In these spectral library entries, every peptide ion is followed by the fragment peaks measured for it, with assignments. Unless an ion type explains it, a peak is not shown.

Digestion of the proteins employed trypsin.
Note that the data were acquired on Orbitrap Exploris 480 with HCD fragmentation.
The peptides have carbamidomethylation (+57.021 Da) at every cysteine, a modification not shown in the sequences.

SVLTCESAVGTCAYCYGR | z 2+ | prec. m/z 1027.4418
133.0429	0.03 imm. C(cam)
159.1127	0.10 a2+
175.1189	0.04 y1+
187.1077	0.15 b2+
187.1439	0.02 int(LT-CO)
215.1391	0.05 int(LT)
232.1402	0.08 y2+
262.0851	0.06 int(TC)
290.0804	0.05 int(CE)
300.1917	0.10 b3+
359.1020	0.03 int(CES-H2O)
377.1126	0.03 int(CES)
383.2286	0.06 b4-H2O+
391.1275	0.06 int(TCE)
395.2035	0.07 y3+
401.2390	0.07 b4+
448.1492	0.02 int(CESA)
478.1609	0.02 int(TCES)
504.2123	0.03 int(LTCE)
543.2595	0.03 b5-H2O+
555.2339	0.13 y4+
672.3021	0.03 b6-H2O+
690.3120	0.03 b6+
718.2977	0.08 y5+
759.3328	0.03 b7-H2O+
777.3452	0.02 b7+
789.3354	0.07 y6+
830.3716	0.06 b8-H2O+
848.3795	0.03 b8+
929.4422	0.03 b9-H2O+
947.4507	0.02 b9+
949.3652	0.14 y7+
1050.4127	0.13 y8+
1089.4209	0.04 y9-H2O+
1107.4344	1.00 y9+
1188.4913	0.02 y10-H2O+
1206.5027	0.38 y10+
1277.5404	0.19 y11+
1346.5608	0.02 y12-H2O+
1364.5719	0.28 y12+
1475.6012	0.02 y13-H2O+
1493.6145	0.15 y13+
1653.6460	0.10 y14+
1754.6913	0.05 y15+
Match confidence: secure

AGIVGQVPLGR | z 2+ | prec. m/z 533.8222
101.0709	0.04 a2+
129.0659	0.02 b2+
143.1179	0.03 int(GI-CO)
171.1127	0.03 int(GI)
175.1190	0.08 y1+
183.1491	0.02 int(PL-CO)
185.1650	0.06 int(IV-CO)
186.0871	0.03 int(GQ)
197.1285	0.05 int(VP)
200.1392	0.02 int(QV-CO)
211.1439	0.02 int(PL)
213.1599	0.02 int(IV)
214.1549	0.05 a3+
228.1339	0.02 int(QV)
232.1404	0.03 y2+
242.1498	0.38 b3+
271.1756	0.02 y5++
285.1558	0.10 int(VGQ)
313.2233	0.07 a4+
341.2183	0.05 b4+
384.2238	0.02 int(VGQV)
425.2506	0.05 y4-NH3+
442.2774	0.41 y4+
498.3043	0.02 y10++
509.2705	0.02 b6-NH3+
526.2975	0.02 b6+
541.3459	0.18 y5+
652.3799	0.02 y6-NH3+
669.4044	0.14 y6+
709.3986	0.05 y7-NH3+
726.4260	1.00 y7+
808.4658	0.02 y8-NH3+
825.4943	0.44 y8+
Match confidence: secure